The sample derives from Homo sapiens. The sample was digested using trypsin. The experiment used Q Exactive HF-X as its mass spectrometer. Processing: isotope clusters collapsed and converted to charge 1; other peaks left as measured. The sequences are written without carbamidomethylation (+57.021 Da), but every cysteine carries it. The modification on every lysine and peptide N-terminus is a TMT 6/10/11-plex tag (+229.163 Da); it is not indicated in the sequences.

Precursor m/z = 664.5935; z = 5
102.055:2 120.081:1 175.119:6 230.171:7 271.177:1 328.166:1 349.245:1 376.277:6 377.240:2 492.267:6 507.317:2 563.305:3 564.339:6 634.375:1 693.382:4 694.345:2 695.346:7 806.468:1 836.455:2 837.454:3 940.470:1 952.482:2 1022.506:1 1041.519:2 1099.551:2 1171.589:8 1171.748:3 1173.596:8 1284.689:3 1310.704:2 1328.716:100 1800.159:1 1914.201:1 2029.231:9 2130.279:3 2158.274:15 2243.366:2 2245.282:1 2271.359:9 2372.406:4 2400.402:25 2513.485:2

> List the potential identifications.
  GVITVKDGKTLNDELEIIEGMK [confident, 99%]

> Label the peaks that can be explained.
376.277 -> y1 | 507.317 -> y2 | 564.339 -> y3 | 693.382 -> y4 | 806.468 -> y5 | 1171.748 -> b7 | 1800.159 -> b11 | 1914.201 -> b12 | 2029.231 -> b13 | 2158.274 -> b14 | 2271.359 -> b15 | 2400.402 -> b16 | 2513.485 -> b17 | 2130.279 -> a14 | 2243.366 -> a15 | 2372.406 -> a16 | 102.055 -> immonium E | 230.171 -> cleaved tag

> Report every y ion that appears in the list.
y1, y2, y3, y4 and y5.

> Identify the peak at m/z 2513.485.
You are looking at b17 at m/z 2513.485, which corresponds to the first 17 residues (GVITVKDGKTLNDELEI), charge 1+.